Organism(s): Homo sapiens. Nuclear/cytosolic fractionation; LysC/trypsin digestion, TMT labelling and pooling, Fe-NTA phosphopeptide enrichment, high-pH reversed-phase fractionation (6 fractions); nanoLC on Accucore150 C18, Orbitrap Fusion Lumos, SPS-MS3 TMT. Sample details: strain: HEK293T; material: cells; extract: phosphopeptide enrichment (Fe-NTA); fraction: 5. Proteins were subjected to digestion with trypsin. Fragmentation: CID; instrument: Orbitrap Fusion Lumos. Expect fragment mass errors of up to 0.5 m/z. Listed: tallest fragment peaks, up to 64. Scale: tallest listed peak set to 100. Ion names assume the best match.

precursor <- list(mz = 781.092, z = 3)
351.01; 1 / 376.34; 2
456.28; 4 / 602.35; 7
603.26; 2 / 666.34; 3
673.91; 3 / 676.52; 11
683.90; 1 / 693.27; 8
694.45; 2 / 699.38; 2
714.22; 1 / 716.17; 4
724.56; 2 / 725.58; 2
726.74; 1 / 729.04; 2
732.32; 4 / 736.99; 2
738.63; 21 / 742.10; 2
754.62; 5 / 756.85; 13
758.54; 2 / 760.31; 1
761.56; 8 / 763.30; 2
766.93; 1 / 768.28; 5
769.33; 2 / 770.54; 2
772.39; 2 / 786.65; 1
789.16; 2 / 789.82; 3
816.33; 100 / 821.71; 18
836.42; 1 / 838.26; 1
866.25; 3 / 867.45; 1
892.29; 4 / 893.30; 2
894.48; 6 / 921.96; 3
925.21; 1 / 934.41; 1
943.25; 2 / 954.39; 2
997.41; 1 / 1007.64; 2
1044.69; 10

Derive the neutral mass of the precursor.
The value is 2340.254 Da, the product of (m/z − 1.00728) and 3.

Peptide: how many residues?
Peptide length = 14 residues.

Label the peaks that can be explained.
376.34 [y(1) +K[TMT6plex]]; 602.35 [y(3) +PE]; 866.25 [y(5) +PS[Phospho]]; 725.58 [y(8)++ +PK[TMT6plex]E]; 456.28 [b(2) +[TMT6plex]-PE]; 666.34 [b(4) +PI]; 763.30 [b(5) +P]; 892.29 [b(6) +E]; 673.91 [b(8)++ +PK[TMT6plex]]; 738.63 [b(9)++ +E]; 768.28 [y(5)-H3PO4]; 676.52 [y(8)-H3PO4++]; 894.48 [y(12)-H3PO4++]; 821.71 [b(11)-H3PO4++]; 603.26 [y(3) isotope]; 867.45 [y(5) isotope]; 893.30 [b(6) isotope]

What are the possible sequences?
[TMT6plex]-PEPIPEPK[TMT6plex]EPS[Phospho]PEK[TMT6plex]
Assignment confidence: almost certain, 99%
Other contenders: none

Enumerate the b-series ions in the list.
b2, b4, b5, b6, b8 and b9.

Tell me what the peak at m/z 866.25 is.
The ion observed at m/z 866.25 is y(5). It represents the last 5 residues (PSPEK), charge 1+.